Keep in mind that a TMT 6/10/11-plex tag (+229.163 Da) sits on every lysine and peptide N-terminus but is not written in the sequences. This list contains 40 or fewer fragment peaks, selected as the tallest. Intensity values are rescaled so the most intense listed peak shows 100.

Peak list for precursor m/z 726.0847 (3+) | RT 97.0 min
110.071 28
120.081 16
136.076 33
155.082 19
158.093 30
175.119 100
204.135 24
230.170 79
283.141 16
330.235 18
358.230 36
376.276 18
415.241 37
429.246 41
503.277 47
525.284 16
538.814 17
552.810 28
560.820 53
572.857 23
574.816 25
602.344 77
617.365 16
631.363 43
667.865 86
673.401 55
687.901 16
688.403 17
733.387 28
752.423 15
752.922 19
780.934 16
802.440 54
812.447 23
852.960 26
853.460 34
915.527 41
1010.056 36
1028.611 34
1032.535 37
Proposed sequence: QISRDYGVLLEGSGLALR, very high, 99%
Modified residues: only the fixed ones | Molecular formula: C93[13C]4H163N26[15N]O29 | Calculated mass: 2175.2215 Da | Precursor mass error: +5.0 ppm | Matched intensity: 58% | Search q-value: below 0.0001 | Neutral mass: 2175.232 Da | Residues the ladder does not order: S3-D5, Y6-G7, S13-G14, L15-L17
Annotated peaks:
175.12 y1
673.40 y7
802.44 y8
915.53 y9
1028.61 y10
853.46 y16^2
358.23 b1
415.24 b5^2
525.28 b7^2
574.82 b8^2
631.36 b9^2
687.90 b10^2
752.42 b11^2
780.93 b12^2
852.96 b14^2
158.09 y1-17
812.45 b5-17
1032.54 b7-17
330.24 a1
136.08 Y immonium
230.17 tag ion
688.40 b10^2 M+1
752.92 b11^2 M+1

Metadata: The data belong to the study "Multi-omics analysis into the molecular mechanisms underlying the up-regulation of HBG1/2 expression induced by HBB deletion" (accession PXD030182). Biological source: Homo sapiens. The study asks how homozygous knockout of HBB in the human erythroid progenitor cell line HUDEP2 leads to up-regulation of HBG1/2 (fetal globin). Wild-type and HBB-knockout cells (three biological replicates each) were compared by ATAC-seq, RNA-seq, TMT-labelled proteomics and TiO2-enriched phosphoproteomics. Sample details: strain: HUDEP2; material: cells; mixed conditions: wild type and HBB knockout. Enzymatic digestion was performed using trypsin. Instrument = LTQ Orbitrap; fragmentation = HCD.